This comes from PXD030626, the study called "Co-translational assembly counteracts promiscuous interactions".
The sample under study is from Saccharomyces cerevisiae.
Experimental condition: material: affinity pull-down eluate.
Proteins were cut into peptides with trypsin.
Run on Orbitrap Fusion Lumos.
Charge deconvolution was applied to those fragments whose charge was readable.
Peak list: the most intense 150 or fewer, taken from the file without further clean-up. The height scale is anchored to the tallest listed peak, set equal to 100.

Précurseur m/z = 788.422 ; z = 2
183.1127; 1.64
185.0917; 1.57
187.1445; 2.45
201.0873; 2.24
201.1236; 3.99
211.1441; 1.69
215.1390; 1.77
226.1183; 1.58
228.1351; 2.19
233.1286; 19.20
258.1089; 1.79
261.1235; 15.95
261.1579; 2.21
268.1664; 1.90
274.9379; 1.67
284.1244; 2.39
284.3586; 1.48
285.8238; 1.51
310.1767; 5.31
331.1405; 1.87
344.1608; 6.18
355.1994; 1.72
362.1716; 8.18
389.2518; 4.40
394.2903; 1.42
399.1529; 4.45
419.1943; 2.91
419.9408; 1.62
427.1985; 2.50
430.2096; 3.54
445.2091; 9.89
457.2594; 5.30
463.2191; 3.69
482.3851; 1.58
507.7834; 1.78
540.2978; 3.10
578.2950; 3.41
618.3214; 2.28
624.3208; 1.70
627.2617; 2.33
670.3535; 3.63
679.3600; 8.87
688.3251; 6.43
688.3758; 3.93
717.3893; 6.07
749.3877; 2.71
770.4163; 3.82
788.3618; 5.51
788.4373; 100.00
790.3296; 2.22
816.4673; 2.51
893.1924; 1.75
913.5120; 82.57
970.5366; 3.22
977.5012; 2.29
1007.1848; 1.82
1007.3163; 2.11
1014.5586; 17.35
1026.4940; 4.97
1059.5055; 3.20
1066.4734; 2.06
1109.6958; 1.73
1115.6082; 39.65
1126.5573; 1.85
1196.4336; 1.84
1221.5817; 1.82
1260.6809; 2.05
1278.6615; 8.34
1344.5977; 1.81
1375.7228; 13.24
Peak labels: 389.2518 y3 +ITR, 618.3214 y5 +ND, 717.3893 y6 +V, 913.5120 y8 +PV, 457.2594 y8++, 1014.5586 y9 +T, 507.7834 y9++, 1115.6082 y10 +T, 1278.6615 y11 +Y, 1375.7228 y12 +P, 201.1236 b2 +SI, 679.3600 y12-H2O++, 183.1127 b2-H2O, 187.1445 int IT-CO, 211.1441 int IP, 215.1390 int IT, 233.1286 int PY-CO, 261.1235 int PY, 344.1608 int PYT-H2O, 362.1716 int PYT, 463.2191 int PYTT
Interpretation: SIPYTTPVVNDITR 99%
Calculated mass: 1574.8304 Da
Explained intensity: 52%
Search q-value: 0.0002
Order not fixed by the main ion series: S1-I2, P7-V8, N10-D11, I12-R14